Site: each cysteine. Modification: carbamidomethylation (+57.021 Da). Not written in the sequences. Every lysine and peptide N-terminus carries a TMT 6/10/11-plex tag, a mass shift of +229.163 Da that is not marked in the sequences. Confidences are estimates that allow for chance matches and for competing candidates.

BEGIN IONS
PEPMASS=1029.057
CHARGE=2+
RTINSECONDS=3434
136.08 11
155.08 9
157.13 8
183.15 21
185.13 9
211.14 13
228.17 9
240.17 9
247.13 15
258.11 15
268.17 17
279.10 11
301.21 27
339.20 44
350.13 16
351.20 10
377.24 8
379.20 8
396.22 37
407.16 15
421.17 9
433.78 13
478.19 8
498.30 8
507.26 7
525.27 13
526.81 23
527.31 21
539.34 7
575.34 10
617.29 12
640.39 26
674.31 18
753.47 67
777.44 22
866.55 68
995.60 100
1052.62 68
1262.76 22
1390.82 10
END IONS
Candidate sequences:
  APELLLEGPLQYDAAID [confident]
Modifications: only the fixed ones
Matched intensity: 78%
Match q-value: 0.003
Neutral mass: 2056.099 Da
Annotated peaks:
ion	m/z
imm. Y	136.08
internal GP	155.08
internal AI-28	157.13
internal PL-28	183.15
internal AI	185.13
internal PL	211.14
y2	247.13
internal DAA	258.11
internal GPL	268.17
internal YD	279.10
b1	301.21
internal PLQ	339.20
internal YDA	350.13
internal GPLQ	396.22
internal QYD	407.16
internal YDAA	421.17
internal QYDA	478.19
internal PLQYD	617.29
b4	640.39
b5	753.47
b6	866.55
b7	995.60
b8	1052.62
b10	1262.76
b11	1390.82

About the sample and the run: Sampled organism(s): Oceanidesulfovibrio marinus. Experimental condition: run type: fraction series; strain: CS1; material: cells. Enzymatic digestion was performed using trypsin. The instrument was Q Exactive Plus, and the fragmentation method was HCD.